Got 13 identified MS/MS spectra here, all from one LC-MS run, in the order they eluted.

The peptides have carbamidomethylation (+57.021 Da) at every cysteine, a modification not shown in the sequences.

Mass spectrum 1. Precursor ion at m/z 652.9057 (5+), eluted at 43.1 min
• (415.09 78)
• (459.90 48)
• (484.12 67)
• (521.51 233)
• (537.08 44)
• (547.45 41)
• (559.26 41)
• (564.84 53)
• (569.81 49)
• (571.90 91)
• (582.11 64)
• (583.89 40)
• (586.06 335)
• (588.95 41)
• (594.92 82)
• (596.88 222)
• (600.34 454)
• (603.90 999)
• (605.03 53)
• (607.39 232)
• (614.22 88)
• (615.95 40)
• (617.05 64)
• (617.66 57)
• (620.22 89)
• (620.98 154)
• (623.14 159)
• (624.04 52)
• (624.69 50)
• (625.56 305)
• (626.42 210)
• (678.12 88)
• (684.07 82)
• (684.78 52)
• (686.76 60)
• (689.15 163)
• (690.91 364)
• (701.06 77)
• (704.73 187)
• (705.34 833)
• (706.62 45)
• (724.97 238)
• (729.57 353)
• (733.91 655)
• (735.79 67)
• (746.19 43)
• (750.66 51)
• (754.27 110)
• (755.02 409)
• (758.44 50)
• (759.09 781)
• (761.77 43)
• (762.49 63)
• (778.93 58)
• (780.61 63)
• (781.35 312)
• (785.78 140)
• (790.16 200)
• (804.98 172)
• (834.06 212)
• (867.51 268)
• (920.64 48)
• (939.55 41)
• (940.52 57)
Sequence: DNTNGCTSAGPHFNPEGKTHGDRTAAVRHVG
Chance of being right: 90%
Annotation:
y15+++ 521.51
y17+++ 596.88
y19+++ 684.07
y13++ 689.15
y20+++ 729.57
y15++ 781.35
b15++ 785.78

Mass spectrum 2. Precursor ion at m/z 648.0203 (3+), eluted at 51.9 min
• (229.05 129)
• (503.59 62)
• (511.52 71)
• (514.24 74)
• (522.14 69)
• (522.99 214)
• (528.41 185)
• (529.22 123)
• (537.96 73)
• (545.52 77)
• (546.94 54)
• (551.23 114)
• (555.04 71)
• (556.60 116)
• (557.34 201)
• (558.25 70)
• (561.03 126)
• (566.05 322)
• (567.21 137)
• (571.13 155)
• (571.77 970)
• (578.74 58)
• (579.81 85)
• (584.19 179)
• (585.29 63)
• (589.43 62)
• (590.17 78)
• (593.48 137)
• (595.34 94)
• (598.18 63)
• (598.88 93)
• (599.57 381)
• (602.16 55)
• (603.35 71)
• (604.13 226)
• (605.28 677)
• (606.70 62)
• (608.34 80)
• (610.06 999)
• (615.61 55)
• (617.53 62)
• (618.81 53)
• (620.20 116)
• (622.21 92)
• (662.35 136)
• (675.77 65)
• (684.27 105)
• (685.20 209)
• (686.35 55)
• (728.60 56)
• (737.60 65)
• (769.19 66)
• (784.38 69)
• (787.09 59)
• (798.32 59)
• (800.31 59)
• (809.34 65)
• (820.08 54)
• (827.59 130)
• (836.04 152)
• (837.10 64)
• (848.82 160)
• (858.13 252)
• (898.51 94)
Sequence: DDTSRSIIRNVKGPVRE
Chance of being right: 90%
Annotation:
b9++ 522.99
y5+ 557.34
y15+++ 571.77
b10++ 579.81
y10++ 584.19
y16+++ 610.06
b6+ 662.35
y12++ or b12-H2O++ 684.27
y7+ 784.38
b15++ 820.08
y8+ 898.51

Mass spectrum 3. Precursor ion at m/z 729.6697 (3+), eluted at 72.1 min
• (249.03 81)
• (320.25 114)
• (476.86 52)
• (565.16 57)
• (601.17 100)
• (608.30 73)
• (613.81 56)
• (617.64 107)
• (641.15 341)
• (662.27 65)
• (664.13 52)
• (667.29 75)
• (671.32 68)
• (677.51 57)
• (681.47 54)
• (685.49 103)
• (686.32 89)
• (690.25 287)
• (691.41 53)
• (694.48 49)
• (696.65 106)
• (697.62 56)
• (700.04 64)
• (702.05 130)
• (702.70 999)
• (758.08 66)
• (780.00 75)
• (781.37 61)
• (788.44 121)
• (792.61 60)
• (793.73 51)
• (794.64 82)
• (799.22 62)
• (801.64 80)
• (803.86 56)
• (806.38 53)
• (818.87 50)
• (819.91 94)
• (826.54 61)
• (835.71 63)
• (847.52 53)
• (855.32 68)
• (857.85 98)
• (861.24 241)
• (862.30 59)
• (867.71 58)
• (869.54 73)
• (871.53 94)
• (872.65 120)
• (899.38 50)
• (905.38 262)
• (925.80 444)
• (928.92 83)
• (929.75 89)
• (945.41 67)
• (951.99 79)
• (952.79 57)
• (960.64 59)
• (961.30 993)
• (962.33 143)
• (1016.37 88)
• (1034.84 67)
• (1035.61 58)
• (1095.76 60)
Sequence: DACIAKM(ox)VPSKPM(ox)CVEAFT
Chance of being right: 90%
Annotation:
y2-H2O+ 249.03
y3-H2O+ 320.25
b16+++ 617.64
b17+++ 641.15
b18+++ 690.25
b7-H2O+ 788.44
b7+ 806.38
y14-H2O++ 819.91
b15++ 861.24
b8+ 905.38
b16++ 925.80
b17++ 961.30

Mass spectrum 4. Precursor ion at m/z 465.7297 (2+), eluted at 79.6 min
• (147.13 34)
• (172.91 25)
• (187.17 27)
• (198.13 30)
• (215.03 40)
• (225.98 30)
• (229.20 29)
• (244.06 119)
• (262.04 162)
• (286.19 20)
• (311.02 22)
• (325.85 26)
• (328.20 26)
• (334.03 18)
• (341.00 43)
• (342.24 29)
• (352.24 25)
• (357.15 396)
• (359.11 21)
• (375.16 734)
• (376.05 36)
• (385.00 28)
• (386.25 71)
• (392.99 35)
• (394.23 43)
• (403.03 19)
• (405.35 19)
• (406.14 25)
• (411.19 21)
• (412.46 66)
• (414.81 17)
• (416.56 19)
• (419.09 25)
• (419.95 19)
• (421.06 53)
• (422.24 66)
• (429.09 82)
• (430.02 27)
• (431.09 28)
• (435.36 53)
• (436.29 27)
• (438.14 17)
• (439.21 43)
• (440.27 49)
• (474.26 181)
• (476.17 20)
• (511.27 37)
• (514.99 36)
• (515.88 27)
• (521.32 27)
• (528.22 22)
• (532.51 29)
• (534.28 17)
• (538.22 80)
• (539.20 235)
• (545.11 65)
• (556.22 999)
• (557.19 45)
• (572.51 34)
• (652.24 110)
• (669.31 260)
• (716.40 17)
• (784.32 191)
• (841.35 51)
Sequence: DVGNAVLDGA
Chance of being right: 99%
Annotation:
y2+ 147.13
b2+ 215.03
a3+ or y3-H2O+ 244.06
y3+ 262.04
y4-H2O+ 357.15
y4+ 375.16
y4+ M+1 376.05
b4+ 386.25
a5+ 429.09
b5-H2O+ 439.21
y5+ 474.26
b6-H2O+ 538.22
b6-NH3+ 539.20
b6+ 556.22
b6+ M+1 557.19
b7-NH3+ 652.24
b7+ 669.31
b8+ 784.32
b9+ 841.35

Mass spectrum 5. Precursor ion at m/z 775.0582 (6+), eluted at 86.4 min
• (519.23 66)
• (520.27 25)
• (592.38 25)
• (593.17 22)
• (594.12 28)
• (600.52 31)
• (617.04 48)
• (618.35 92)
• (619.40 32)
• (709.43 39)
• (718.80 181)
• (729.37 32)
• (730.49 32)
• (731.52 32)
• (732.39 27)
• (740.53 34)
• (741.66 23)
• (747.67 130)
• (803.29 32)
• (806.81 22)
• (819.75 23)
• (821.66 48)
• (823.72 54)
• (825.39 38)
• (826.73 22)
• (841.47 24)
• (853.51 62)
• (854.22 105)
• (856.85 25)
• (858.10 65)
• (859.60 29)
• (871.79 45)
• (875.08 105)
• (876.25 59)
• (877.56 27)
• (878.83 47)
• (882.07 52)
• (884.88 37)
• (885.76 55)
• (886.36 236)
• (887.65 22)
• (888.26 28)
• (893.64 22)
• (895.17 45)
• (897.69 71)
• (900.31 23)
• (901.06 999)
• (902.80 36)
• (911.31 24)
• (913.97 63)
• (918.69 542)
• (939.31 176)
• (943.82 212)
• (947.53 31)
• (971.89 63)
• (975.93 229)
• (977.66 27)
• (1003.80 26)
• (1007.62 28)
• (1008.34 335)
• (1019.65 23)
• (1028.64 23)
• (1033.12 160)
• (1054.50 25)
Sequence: DTVKKHSEFISYPIQLVVTREVEKEVPEEEETEEVKNEE
Chance of being right: 90%
Annotation:
y4+ 519.23
y4+ M+1 520.27
y5+ 618.35
y5+ M+1 619.40
b6+ 709.43
b12++ 718.80
y12++ or y6+ 747.67

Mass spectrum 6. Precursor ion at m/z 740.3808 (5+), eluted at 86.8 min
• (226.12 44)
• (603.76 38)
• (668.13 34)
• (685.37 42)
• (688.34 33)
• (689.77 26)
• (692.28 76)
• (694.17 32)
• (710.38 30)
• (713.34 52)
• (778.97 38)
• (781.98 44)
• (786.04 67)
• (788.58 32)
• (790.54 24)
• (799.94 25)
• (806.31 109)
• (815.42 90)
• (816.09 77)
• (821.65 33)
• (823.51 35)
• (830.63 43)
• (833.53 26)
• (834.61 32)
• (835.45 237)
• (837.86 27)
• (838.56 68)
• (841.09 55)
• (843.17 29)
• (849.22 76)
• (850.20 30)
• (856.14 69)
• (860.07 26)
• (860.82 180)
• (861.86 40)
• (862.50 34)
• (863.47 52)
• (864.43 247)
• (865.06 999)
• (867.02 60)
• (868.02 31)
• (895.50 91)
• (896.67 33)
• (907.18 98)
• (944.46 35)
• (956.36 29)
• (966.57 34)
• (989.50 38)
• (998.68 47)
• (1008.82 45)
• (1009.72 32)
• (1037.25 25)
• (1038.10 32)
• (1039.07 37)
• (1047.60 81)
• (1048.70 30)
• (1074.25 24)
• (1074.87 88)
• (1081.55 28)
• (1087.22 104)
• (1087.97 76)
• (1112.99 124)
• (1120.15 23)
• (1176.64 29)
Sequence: DKPVFFVFHGGSGSSVNEFRTGIKCGVVKVNIDT
Chance of being right: 90%
Annotation:
b2-H2O+ 226.12
y7+ 788.58
b7-H2O+ 815.42
b7+ 833.53
b24+++ 865.06
y26+++ 907.18
y9+ 944.46
y19++ 1074.87
y30+++ 1087.22

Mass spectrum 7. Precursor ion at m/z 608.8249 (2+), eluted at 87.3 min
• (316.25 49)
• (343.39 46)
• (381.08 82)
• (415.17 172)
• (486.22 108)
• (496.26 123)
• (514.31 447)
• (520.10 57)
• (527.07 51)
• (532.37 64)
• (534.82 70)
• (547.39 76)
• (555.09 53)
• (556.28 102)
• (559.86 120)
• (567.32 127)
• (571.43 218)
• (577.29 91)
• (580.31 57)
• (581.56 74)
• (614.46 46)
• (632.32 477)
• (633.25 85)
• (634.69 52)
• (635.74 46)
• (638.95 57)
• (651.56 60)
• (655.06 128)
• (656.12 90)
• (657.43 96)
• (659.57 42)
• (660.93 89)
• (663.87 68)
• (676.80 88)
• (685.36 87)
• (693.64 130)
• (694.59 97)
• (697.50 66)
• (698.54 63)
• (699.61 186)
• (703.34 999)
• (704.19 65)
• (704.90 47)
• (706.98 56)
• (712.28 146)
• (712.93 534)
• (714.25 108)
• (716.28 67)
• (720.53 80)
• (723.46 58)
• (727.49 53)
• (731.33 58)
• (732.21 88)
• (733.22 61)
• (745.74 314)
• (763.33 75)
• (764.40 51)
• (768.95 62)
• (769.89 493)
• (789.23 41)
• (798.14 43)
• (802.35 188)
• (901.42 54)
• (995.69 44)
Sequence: DSIVVAPSQTLS
Chance of being right: 99%
Annotation:
b3+ 316.25
b4+ 415.17
a5+ 486.22
b5-H2O+ 496.26
b5+ 514.31
b6-H2O+ 567.32
y6+ 632.32
y6+ M+1 633.25
y7-H2O+ 685.36
y7+ 703.34
y7+ M+1 704.19
y8+ 802.35
y9+ 901.42

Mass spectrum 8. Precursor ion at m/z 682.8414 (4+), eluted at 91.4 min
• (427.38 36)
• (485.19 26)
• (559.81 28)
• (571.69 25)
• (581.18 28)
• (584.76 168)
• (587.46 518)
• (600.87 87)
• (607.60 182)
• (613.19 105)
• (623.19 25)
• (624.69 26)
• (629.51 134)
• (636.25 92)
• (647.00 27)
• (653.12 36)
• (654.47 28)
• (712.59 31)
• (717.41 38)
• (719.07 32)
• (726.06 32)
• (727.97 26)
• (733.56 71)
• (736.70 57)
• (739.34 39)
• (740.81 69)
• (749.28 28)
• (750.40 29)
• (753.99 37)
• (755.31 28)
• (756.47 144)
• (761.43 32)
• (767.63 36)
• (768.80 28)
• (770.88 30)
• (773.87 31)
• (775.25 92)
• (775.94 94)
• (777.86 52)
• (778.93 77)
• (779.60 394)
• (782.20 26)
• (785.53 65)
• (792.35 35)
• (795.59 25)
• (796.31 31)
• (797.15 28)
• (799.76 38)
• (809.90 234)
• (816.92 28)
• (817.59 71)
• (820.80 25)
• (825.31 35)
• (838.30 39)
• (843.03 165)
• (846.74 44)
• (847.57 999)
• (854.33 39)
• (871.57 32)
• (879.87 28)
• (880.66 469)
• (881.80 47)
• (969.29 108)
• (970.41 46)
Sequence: DSGDGVTHTVPIYEGYALPHAIM(ox)RL
Chance of being right: 98%
Annotation:
y15+++ 587.46
y10++ 600.87
y11++ 629.51
y6+ 756.47
y13++ 775.25
y23+++ 843.03
y15++ 880.66
b10+ 969.29
b10+ M+1 970.41

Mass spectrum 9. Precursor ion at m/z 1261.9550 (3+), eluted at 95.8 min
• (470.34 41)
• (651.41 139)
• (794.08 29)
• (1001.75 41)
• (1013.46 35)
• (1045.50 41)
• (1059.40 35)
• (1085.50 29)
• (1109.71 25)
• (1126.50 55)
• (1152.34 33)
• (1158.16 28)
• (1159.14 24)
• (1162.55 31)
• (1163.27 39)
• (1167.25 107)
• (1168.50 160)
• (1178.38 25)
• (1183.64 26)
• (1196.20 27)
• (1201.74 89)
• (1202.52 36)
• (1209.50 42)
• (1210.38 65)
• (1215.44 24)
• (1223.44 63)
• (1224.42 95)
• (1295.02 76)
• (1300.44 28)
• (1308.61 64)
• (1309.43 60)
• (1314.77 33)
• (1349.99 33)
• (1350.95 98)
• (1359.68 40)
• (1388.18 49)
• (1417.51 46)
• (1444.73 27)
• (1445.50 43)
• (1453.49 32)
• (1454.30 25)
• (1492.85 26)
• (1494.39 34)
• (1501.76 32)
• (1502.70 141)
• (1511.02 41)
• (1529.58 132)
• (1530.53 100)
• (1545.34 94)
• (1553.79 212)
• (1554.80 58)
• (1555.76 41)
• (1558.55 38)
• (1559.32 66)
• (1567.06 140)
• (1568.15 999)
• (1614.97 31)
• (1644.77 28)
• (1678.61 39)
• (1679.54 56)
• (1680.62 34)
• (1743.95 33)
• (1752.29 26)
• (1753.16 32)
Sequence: DIAKETARQLGMGTNIYNAERLGLTGGGNMPGSEVY
Chance of being right: 90%
Annotation:
y6+ 651.41
b15++ 794.08
b9+ 1013.46
b10+ 1126.50
b21++ 1167.25
y12+ 1168.50
b11+ 1183.64
b35+++ 1201.74
b24++ 1308.61
b12+ 1314.77
b29++ 1501.76
b30++ 1567.06
b34++ 1752.29

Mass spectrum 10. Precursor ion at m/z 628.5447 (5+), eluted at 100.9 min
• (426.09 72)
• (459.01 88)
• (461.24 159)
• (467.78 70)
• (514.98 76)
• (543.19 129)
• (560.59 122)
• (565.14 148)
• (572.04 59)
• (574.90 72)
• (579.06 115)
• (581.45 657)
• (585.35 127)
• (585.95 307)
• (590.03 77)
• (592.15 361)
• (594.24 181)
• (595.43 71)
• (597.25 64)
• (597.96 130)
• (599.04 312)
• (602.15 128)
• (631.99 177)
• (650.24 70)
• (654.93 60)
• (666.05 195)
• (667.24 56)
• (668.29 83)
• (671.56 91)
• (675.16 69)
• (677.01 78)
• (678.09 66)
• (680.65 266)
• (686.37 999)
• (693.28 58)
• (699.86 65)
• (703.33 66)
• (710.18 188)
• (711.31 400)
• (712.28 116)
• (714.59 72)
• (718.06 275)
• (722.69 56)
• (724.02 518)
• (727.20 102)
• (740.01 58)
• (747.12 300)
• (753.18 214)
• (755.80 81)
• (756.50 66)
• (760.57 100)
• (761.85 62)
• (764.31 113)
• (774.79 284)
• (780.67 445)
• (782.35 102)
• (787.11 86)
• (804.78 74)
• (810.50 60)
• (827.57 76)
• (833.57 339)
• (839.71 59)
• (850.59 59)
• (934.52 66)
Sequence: DLRPGVLVKSLKLQTPFYLSTASYGHFT
Chance of being right: 90%
Annotation:
y4+ 461.24
b17+++ 631.99
b18+++ 686.37
y6-H2O+ 693.28
y6+ 711.31
y6+ M+1 712.28
b19+++ 724.02
b14++ 774.79
y7+ 782.35
b8+ 850.59

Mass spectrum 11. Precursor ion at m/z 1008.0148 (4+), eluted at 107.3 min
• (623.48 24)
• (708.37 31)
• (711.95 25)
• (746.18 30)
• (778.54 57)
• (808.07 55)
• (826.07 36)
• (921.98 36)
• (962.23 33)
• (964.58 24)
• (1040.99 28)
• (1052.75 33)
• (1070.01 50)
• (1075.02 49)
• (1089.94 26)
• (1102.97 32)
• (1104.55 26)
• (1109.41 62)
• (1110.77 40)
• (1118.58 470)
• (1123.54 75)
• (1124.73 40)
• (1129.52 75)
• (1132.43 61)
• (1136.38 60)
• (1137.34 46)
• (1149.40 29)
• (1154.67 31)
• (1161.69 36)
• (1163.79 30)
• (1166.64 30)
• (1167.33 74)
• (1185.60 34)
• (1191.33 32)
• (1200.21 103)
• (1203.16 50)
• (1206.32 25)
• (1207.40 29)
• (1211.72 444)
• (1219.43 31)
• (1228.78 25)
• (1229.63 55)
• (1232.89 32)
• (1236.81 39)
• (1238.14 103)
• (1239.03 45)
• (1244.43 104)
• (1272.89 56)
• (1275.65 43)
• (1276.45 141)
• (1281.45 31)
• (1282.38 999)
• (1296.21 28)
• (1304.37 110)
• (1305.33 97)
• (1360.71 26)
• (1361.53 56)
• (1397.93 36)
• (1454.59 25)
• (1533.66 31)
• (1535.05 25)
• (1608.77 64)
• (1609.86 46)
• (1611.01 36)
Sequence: DMVNYTTGKILWGEPGTNSQHSFFQLIHQGTKLIPA
Chance of being right: 90%
Annotation:
y9+ 964.58
b10+ 1123.54
b10+ M+1 1124.73
b22-H2O++ 1200.21
b11+ 1236.81
b33-H2O+++ 1238.14
b33+++ 1244.43
b23++ 1282.38
y24++ 1304.37
b14+ 1608.77
b14+ M+1 1609.86

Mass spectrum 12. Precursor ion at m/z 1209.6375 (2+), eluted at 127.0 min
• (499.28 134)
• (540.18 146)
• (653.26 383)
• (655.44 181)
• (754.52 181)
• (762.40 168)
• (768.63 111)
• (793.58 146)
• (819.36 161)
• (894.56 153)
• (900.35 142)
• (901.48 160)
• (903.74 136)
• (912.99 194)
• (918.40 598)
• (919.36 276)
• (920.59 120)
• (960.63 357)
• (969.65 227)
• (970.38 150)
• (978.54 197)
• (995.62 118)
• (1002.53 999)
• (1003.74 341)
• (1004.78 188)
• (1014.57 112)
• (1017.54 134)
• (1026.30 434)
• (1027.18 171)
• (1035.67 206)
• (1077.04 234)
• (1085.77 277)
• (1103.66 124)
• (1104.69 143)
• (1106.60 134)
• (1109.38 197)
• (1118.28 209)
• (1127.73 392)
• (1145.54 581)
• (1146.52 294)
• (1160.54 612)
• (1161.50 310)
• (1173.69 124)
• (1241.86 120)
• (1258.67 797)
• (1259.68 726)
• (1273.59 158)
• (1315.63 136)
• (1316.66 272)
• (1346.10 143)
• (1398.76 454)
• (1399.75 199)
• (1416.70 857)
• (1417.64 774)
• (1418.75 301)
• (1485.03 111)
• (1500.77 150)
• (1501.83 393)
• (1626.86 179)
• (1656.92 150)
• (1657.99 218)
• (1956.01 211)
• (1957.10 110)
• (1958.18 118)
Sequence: DEFEQLGVKVLGTPIDTIITTE
Chance of being right: 90%
Annotation:
b6+ 762.40
b7+ 819.36
b8-H2O+ 900.35
b8-NH3+ 901.48
b8+ 918.40
b8+ M+1 919.36
b18++ 978.54
y9+ 1002.53
b20++ 1085.77
y10+ 1103.66
b10+ 1145.54
b10+ M+1 1146.52
y11+ 1160.54
y11+ M+1 1161.50
b11+ 1258.67
b11+ M+1 1259.68
y12+ 1273.59
b12+ 1315.63
b13-H2O+ 1398.76
b13-H2O+ M+1 1399.75
b13+ 1416.70
b13+ M+1 1417.64
y14+ 1500.77
b15+ 1626.86
y16+ 1656.92
b18+ 1956.01
b18+ M+1 1957.10

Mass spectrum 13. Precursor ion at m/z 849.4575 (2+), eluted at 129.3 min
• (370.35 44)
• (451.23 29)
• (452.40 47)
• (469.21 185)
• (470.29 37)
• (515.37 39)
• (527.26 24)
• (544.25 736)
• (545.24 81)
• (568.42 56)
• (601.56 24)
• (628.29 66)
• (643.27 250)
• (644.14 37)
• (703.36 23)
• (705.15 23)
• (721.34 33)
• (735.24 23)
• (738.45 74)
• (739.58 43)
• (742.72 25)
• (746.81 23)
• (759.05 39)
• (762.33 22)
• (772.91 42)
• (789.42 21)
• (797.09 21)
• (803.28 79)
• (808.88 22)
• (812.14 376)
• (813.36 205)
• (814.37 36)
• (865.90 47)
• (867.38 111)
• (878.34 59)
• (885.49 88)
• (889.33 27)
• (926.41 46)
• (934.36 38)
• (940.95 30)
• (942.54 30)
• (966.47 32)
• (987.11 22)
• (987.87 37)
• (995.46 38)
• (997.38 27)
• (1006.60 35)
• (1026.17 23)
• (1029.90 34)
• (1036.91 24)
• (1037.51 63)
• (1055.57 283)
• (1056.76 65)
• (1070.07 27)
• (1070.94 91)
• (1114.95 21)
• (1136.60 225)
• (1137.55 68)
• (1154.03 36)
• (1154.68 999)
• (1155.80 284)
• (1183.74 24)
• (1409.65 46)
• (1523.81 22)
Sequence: DGAASLIGSLGLVPSANVG
Chance of being right: 99%
Annotation:
b6+ 515.37
y6-NH3+ 527.26
y6+ 544.25
y6+ M+1 545.24
b7+ 628.29
y7+ 643.27
y7+ M+1 644.14
y8-H2O+ 738.45
y8-H2O+ M+1 739.58
b10-H2O+ 867.38
b10+ 885.49
y10+ 926.41
b11+ 942.54
y11-H2O+ 995.46
b12-H2O+ 1037.51
b12+ 1055.57
b12+ M+1 1056.76
b13-H2O+ 1136.60
b13-H2O+ M+1 1137.55
b13+ 1154.68
b13+ M+1 1155.80
y13+ 1183.74
b16+ 1409.65
b17+ 1523.81

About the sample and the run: Sampled organism(s): Schizosaccharomyces pombe OY26. Recorded for this sample: strain: oy26; material: whole cell lysate; extract: in-gel digest with AspN. Cleaved with Asp-N. Recorded with CID fragmentation (instrument: LTQ Orbitrap Elite). Fragment masses are of low resolution, good to about 0.5 m/z.